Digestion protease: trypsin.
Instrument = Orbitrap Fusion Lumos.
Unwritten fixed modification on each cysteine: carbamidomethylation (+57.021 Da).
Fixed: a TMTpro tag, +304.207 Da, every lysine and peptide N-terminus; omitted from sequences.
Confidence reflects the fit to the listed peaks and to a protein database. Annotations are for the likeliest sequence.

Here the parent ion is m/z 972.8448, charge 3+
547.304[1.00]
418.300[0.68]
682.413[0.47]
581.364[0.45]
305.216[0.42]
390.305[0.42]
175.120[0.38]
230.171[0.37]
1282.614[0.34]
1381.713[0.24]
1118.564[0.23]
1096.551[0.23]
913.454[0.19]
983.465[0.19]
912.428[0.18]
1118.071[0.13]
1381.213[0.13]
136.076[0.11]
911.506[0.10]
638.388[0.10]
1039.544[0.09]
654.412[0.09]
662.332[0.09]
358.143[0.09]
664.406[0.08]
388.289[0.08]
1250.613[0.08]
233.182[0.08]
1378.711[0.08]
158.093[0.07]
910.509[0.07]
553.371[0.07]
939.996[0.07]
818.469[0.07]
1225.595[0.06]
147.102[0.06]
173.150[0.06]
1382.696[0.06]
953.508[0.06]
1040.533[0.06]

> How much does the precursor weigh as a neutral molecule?
2915.513 Da = 3 × (m/z − 1.00728).

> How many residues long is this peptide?
It has 19 residues.

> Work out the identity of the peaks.
* 175.12 = y1
* 547.30 = y4
* 662.33 = y5
* 912.43 = y7
* 983.47 = y8
* 1096.55 = y9
* 1225.60 = y10
* 1282.61 = y11
* 1118.07 = y16²⁺
* 418.30 = b1
* 581.36 = b2
* 682.41 = b3
* 910.51 = b5
* 1039.54 = b6
* 158.09 = y1-NH3
* 664.41 = b3-H2O
* 390.31 = a1
* 553.37 = a2
* 654.41 = a3
* 358.14 = int PME
* 953.51 = int PMEYK
* 136.08 = Y immonium
* 305.22 = tag ion
* 1118.56 = y16²⁺ 13C

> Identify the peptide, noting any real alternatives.
IYTPMEYKGELASYDMQLR
Conf.: secure

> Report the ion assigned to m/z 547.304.
m/z 547.304 corresponds to y4, i.e. the last 4 residues (MQLR), charge 1+.